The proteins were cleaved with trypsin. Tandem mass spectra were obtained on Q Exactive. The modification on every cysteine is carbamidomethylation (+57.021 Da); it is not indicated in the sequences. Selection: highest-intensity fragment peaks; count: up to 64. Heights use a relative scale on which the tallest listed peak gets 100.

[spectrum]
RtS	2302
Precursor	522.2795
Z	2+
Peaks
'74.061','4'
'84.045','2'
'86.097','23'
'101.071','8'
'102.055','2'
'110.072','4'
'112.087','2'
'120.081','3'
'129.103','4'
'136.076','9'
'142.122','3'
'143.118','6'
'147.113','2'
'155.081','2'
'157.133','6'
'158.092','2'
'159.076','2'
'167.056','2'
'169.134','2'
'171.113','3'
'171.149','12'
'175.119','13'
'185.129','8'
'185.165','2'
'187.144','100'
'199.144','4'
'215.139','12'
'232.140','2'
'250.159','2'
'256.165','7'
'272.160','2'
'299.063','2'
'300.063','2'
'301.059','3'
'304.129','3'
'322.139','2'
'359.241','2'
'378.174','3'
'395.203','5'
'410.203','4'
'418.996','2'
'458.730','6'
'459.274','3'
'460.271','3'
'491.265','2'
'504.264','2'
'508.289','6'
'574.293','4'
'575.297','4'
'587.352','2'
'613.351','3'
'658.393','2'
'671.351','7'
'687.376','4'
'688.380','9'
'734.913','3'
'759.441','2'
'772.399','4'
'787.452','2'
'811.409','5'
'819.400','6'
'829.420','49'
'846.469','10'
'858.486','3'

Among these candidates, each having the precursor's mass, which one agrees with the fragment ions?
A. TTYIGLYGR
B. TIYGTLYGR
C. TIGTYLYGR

The answer is C.

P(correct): 0.99
Fragment matches: 74.06 -> a1, 86.10 -> imm. L/I, 112.09 -> imm. R-NH3, 136.08 -> imm. Y, 143.12 -> IG-CO internal, 158.09 -> y1-NH3, 159.08 -> GT internal, 171.11 -> IG internal, 175.12 -> y1, 187.14 -> a2, 215.14 -> b2, 232.14 -> y2, 272.16 -> b3, 304.13 -> GTY-H2O internal, 322.14 -> GTY internal, 378.17 -> y3-NH3, 395.20 -> y3, 491.27 -> y4-NH3, 508.29 -> y4, 671.35 -> y5, 772.40 -> y6, 811.41 -> y7-H2O, 829.42 -> y7
Probably mixed in: VVSTALDLAR/2 at m/z 522.81, with 199.14 -> b2, 359.24 -> y3, 587.35 -> y5, 658.39 -> y6, 759.44 -> y7, 846.47 -> y8